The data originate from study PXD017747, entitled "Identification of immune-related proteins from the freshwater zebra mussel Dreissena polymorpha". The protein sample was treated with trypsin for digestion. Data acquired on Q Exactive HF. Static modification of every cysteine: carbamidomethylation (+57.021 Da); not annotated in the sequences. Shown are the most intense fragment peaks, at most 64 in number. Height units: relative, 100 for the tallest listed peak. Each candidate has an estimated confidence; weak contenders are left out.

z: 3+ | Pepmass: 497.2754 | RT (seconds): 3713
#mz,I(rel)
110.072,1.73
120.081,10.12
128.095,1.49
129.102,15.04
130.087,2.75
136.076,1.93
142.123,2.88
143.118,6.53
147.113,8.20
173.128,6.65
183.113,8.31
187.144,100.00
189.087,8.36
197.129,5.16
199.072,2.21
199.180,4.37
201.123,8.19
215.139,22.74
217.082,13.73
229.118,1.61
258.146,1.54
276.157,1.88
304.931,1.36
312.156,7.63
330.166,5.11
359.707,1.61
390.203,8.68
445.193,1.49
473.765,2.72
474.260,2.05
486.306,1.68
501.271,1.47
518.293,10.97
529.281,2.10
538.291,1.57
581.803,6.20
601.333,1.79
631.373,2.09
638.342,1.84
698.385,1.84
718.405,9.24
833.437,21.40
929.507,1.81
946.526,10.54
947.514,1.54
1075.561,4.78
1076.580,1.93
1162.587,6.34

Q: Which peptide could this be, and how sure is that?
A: TLLSEIDSIKNEK (prob. 99%)

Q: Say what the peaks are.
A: y1 +K 147.113 | y2 +E 276.157 | y3 +N 390.203 | y4 +K 518.293 | y5 +I 631.373 | y6 +S 718.405 | y6(2+) 359.707 | y7 +D 833.437 | y8 +I 946.526 | y8(2+) 473.765 | y9 +E 1075.561 | y9(2+) 538.291 | y10 +S 1162.587 | y10(2+) 581.803 | y11(2+) +L 638.342 | b2 +TL 215.139 | y1-18 129.102 | y1-17 130.087 | y2-18 258.146 | y4-17 501.271 | y8-17 929.507 | y9-18(2+) 529.281 | b2-18 197.129 | a2 187.144 | LS-28 internal 173.128 | LS-18 internal 183.113 | SE-28 internal 189.087 | SE-18 internal 199.072 | LS internal 201.123 | SE internal 217.082 | ID internal 229.118 | LSE-18 internal 312.156 | LSE internal 330.166 | SEID internal 445.193

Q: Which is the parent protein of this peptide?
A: Fibrinogen C-terminal domain-containing protein (DPMN_184635, A0A9D4DJI0), residues 157 to 169.

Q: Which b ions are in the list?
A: b2.